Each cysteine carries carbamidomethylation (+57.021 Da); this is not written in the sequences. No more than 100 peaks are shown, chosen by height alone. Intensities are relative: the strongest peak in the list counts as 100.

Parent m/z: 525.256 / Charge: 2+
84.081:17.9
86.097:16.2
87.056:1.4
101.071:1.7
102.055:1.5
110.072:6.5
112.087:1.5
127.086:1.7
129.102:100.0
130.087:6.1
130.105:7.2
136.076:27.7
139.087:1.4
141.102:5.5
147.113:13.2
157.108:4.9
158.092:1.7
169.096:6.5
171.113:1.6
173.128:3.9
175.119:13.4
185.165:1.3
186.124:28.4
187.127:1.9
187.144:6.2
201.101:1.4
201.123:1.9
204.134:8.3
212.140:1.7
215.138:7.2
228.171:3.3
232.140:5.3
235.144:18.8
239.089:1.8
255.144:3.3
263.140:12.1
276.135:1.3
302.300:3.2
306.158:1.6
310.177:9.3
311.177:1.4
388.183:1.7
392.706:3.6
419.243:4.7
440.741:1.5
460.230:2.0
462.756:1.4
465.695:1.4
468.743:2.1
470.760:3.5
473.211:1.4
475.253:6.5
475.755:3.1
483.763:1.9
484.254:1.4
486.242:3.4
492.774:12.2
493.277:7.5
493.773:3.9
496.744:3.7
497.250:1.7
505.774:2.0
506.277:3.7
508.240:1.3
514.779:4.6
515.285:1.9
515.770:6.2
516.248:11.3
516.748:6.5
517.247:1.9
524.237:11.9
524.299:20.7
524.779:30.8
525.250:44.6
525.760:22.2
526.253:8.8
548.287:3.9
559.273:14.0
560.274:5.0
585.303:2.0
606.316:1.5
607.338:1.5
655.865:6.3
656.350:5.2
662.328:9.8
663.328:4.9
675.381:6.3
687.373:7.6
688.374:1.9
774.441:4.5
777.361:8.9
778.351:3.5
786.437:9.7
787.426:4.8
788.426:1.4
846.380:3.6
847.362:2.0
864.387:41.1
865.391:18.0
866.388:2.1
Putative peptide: GKSDNEIMR (confidence 99%)
PTMs: none | Calculated monoisotopic mass: 1048.4971 Da | Share of listed intensity explained: 29% | Bonds covered: 8 of 8 | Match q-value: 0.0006 | Residues whose order the peaks leave open: none
Annotation: 175.119 is y1; 306.158 is y2; 419.243 is y3; 548.287 is y4; 662.328 is y5; 777.361 is y6; 864.387 is y7; 496.744 is y8 2+; 186.124 is b2; 388.183 is b4; 157.108 is y1-H2O; 158.092 is y1-NH3; 846.380 is y7-H2O; 847.362 is y7-NH3; 169.096 is b2-NH3; 255.144 is b3-H2O; 516.248 is precursor-H2O 2+; 84.081 is immonium K-NH3; 86.097 is immonium L/I; 87.056 is immonium N; 102.055 is immonium E; 112.087 is immonium R-NH3; 187.127 is b2 M+1; 497.250 is y8 2+ M+1; 516.748 is precursor-H2O 2+ M+1; 517.247 is precursor-H2O 2+ M+2; 663.328 is y5 M+1; 865.391 is y7 M+1; 866.388 is y7 M+2

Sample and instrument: Proteolysis: trypsin.